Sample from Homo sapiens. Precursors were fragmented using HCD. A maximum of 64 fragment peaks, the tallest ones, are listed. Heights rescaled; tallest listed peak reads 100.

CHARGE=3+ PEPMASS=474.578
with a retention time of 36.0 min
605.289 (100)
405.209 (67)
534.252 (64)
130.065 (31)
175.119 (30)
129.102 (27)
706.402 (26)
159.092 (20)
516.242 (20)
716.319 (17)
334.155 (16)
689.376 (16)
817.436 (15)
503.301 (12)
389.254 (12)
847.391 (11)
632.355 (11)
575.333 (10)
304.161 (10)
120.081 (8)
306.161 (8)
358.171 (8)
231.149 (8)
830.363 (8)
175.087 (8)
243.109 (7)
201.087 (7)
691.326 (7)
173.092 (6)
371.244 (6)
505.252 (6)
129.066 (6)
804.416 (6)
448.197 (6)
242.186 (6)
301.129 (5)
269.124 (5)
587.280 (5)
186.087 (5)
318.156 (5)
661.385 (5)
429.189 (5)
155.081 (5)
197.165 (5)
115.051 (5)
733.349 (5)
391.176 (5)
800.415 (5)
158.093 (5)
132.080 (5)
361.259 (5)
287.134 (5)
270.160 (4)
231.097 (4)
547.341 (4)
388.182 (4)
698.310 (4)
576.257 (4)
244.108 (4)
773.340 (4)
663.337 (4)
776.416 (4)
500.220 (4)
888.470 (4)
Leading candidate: KIFWGGQAETER [99%]
PTMs: none; Formula: C64H96N18O19; Theoretical neutral mass: 1420.7099 Da; Bonds covered: 10 of 11; Source protein: Voltage-gated potassium channel subunit beta-3 (KCNAB3, O43448); Residues whose order the peaks leave open: K1-I2
What each peak is:
605.289 (100) <y5>
405.209 (67) <y3>
534.252 (64) <y4>
130.065 (31) <?>
175.119 (30) <y1>
129.102 (27) <?>
706.402 (26) <?>
159.092 (20) <imm(W)>
516.242 (20) <y4-H2O>
716.319 (17) <y6-NH3>
334.155 (16) <int(FW)>
689.376 (16) <b6>
817.436 (15) <b7>
503.301 (12) <?>
389.254 (12) <b3>
847.391 (11) <y8>
632.355 (11) <b5>
575.333 (10) <b4>
304.161 (10) <y2>
120.081 (8) <imm(F)>
306.161 (8) <int(FW-CO)>
358.171 (8) <y6-H2O++>
231.149 (8) <?>
830.363 (8) <y8-NH3>
175.087 (8) <?>
243.109 (7) <int(GGQ)>
201.087 (7) <int(AE)>
691.326 (7) <?>
173.092 (6) <int(AE-CO)>
371.244 (6) <b3-H2O>
505.252 (6) <?>
129.066 (6) <?>
804.416 (6) <?>
448.197 (6) <int(FWGG)>
242.186 (6) <b2>
301.129 (5) <int(WGG)>
269.124 (5) <?>
587.280 (5) <y5-H2O>
186.087 (5) <int(GQ)>
318.156 (5) <?>
661.385 (5) <a6>
429.189 (5) <int(WGGQ)>
155.081 (5) <?>
197.165 (5) <?>
115.051 (5) <int(GG)>
733.349 (5) <y6>
391.176 (5) <int(FWG)>
800.415 (5) <b7-NH3>
158.093 (5) <y1-NH3>
132.080 (5) <?>
361.259 (5) <a3>
287.134 (5) <y2-NH3>
270.160 (4) <?>
231.097 (4) <int(ET)>
547.341 (4) <a4>
388.182 (4) <y3-NH3>
698.310 (4) <?>
576.257 (4) <?>
244.108 (4) <int(WG)>
773.340 (4) <y7-NH3>
663.337 (4) <?>
776.416 (4) <?>
500.220 (4) <?>
888.470 (4) <b8>